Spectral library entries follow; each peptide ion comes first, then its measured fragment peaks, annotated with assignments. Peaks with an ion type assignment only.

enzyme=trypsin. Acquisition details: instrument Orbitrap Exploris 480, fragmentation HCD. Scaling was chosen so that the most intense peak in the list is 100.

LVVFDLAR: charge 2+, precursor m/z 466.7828
120.081 7 Imm-F
175.119 10 y1
185.165 70 a2
213.160 42 b2
219.149 4 int VF-CO
247.144 2 int VF
312.230 3 b3
359.241 12 y3
360.706 2 y6++
362.172 3 int VFD
474.267 17 y4
621.337 45 y5
703.385 2 y6-NH3
720.405 100 y6
819.473 10 y7
Certainty: 99%